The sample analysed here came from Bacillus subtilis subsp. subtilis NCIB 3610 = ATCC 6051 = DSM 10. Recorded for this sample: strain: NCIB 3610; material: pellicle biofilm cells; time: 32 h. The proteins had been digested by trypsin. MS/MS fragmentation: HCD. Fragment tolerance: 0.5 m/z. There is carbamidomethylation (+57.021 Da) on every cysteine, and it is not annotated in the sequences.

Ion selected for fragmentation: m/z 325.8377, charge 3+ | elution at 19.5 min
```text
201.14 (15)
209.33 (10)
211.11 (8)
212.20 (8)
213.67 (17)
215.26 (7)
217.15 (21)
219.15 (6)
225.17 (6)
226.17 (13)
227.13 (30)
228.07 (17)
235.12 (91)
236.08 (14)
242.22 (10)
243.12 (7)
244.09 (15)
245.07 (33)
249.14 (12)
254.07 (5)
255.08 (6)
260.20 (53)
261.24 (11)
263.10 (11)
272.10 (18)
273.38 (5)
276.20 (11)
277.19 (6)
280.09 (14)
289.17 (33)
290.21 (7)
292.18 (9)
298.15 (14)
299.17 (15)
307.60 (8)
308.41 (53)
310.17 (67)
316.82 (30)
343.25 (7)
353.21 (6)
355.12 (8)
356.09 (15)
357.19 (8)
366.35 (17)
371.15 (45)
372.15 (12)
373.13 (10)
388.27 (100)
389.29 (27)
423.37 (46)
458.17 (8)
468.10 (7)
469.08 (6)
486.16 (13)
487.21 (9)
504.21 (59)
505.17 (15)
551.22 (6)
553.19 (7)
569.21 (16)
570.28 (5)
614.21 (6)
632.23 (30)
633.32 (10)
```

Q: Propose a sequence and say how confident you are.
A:
1. EDVKDELK 99%

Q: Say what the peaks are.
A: 217.15 is a2; 242.22 is y2-H2O; 245.07 is b2; 260.20 is y2; 316.82 is y5++; 366.35 is y6++; 504.21 is y4; 505.17 is y4 13C; 632.23 is y5; 633.32 is y5 13C